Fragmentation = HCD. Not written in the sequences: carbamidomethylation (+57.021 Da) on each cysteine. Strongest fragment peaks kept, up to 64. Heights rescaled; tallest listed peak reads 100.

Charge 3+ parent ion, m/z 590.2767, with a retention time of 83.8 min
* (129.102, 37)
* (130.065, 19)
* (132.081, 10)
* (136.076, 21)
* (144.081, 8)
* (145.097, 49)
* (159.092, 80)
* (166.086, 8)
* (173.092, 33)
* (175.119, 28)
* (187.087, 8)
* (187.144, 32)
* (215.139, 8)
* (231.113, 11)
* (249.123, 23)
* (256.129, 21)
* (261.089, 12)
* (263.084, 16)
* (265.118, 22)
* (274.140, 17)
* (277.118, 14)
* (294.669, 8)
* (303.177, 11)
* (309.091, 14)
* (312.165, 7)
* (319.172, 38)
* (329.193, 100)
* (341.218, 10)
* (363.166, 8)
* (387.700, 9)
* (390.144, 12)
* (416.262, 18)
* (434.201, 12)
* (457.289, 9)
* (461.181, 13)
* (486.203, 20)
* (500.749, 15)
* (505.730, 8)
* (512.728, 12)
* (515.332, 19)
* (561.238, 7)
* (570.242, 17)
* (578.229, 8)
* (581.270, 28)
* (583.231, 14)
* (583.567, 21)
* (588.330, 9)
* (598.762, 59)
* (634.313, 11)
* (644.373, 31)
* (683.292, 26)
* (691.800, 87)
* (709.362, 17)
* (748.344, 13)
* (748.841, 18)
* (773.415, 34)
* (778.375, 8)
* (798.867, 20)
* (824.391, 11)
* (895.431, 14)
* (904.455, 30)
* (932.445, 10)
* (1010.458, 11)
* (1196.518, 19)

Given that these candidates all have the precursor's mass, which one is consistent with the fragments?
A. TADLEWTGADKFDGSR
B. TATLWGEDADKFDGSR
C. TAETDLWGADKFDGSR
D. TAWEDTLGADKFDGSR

Option B.

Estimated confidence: 99%
Annotated peaks: {"175.119": "y1", "319.172": "y3", "434.201": "y4", "581.270": "y5", "709.362": "y6", "824.391": "y7", "895.431": "y8", "1010.458": "y9", "505.730": "y9 2+", "1196.518": "y11", "598.762": "y11 2+", "691.800": "y12 2+", "748.344": "y13 2+", "798.867": "y14 2+", "173.092": "b2", "274.140": "b3", "683.292": "y12-NH3 2+", "256.129": "b3-H2O", "145.097": "a2", "187.144": "TL-CO internal", "215.139": "TL internal", "159.092": "imm W", "748.841": "y13 2+ isotope"}